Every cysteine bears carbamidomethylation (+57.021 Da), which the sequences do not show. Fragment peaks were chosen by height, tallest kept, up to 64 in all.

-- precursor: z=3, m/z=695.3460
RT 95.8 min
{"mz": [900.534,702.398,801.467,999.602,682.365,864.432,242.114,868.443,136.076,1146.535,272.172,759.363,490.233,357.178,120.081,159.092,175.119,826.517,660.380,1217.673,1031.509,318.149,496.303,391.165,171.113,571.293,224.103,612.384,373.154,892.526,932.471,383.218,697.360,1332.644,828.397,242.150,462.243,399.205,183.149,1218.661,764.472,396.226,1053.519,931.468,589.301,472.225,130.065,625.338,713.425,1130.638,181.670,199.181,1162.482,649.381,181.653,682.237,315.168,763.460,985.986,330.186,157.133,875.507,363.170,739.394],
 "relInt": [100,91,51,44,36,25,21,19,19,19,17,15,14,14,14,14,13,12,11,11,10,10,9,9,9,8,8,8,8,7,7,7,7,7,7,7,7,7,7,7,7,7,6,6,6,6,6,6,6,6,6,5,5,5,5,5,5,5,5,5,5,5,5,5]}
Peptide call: IGADPLGGASVDYWGEIAHR
Probability: 99%
Other possibilities: n/a
Modified residues: none
Elemental formula: C93H138N26O29
Precursor error: +1.9 ppm
Bonds covered: 14 of 19
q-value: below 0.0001
Protein match: Probable phosphoglucomutase PgmA (Glucose phosphomutase) (PGM) (pgmA, I6Y2G3)
Species: Mycobacterium tuberculosis
Measured neutral mass: 2083.016 Da
Order taken from the database: P5-L6, G7-A9, S10-V11, A18-H19
What each peak is: 136.076 imm Y, 159.092 imm W, 171.113 b2, 175.119 y1, 242.150 b3, 315.168 internal-GASV, 357.178 b4, 373.154 internal-WGE, 383.218 y3, 396.226 internal-PLGGA, 496.303 y4, 625.338 y5, 682.365 y6, 759.363 y14²⁺, 864.432 y16²⁺, 868.443 y7, 985.986 y19²⁺, 1031.509 y8, 1053.519 b12, 1146.535 y9, 1332.644 y11
Further peaks fit a co-eluting peptide: ATSMVVVPVMLSR (2+), giving 391.165 b4, 490.233 b5, 589.301 b6, 702.398 y6, 801.467 y7, 900.534 y8, 999.602 y9, 1130.638 y10, 1217.673 y11

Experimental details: The biological material was derived from Mycobacterium tuberculosis H37Rv. The study uses induction of the ribosome-stalling toxin VapC4 in Mycobacterium tuberculosis to find newly synthesized proteins and help annotate open reading frames. A vapC4 expression plasmid was induced (or not) with anhydrotetracycline in a parental strain and a vapBC4 deletion strain, and nascent proteins were labelled and enriched. Enzyme used for proteolysis: trypsin. The data come from Orbitrap Eclipse.